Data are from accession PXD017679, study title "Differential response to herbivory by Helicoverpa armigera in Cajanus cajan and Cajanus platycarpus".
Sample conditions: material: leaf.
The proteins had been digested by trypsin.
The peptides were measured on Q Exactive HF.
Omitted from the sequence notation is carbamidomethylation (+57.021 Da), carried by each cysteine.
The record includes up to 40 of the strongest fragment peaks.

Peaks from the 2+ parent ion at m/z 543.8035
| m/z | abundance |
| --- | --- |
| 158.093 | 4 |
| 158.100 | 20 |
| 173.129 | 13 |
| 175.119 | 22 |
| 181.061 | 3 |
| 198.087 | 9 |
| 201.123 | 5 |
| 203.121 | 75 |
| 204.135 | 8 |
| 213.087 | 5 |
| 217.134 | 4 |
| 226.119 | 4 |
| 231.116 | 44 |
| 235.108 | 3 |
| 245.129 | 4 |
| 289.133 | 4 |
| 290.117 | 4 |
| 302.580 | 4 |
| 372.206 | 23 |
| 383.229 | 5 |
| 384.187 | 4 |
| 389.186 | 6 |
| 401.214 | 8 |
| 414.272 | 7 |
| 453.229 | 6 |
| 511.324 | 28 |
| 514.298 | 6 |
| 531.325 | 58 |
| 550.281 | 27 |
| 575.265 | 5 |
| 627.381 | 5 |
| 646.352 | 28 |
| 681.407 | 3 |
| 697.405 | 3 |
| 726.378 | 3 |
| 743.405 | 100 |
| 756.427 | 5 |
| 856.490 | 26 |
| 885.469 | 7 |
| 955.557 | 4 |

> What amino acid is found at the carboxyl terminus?
Arginine, R.

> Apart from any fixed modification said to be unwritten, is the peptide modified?
The answer is no.

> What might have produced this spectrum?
{"MVLPDGSVLR": "very strong, 99%"}

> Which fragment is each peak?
{"175.119": "y_1 +R", "531.325": "y_5", "646.352": "y_6 +D", "743.405": "y_7 +P", "372.206": "y_7(2+)", "856.490": "y_8 +L", "955.557": "y_9 +V", "231.116": "b_2 +MV", "158.093": "y_1-NH3", "514.298": "y_5-NH3", "726.378": "y_7-NH3", "203.121": "a_2", "213.087": "PD internal"}